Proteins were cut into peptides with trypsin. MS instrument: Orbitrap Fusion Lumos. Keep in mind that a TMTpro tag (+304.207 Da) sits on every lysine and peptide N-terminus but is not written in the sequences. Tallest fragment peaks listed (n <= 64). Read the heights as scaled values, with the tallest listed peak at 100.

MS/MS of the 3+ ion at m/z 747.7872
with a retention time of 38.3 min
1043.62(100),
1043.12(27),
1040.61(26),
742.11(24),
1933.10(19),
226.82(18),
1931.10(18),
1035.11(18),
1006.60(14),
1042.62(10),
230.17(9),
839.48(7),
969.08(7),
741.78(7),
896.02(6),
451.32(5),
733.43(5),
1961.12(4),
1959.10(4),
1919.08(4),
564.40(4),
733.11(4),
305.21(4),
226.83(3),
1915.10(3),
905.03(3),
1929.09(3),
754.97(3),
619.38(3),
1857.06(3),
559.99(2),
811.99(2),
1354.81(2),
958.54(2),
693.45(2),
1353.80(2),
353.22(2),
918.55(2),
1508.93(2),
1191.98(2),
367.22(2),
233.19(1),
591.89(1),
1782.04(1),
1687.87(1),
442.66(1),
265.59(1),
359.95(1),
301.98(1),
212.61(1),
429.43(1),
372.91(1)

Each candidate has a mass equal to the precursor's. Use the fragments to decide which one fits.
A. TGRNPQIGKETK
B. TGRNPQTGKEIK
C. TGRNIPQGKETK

Select B (TGRNPQTGKEIK). Compare the matched b and y ions: 10 for A, 14 for B and 9 for C.

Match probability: 99%
Ion assignments: whole tag (305.21), b4++ (367.22), y1 (451.32), y2 (564.40), y5++ (591.89), b3 (619.38), y3 (693.45), b4 (733.43), precursor-H2O+++ (741.78), precursor-NH3+++ (742.11), y8++ (754.97), y9++ (811.99), b10++ (839.48), b11++ (896.02), y11++ (918.55), b6 (958.54), y8 (1508.93)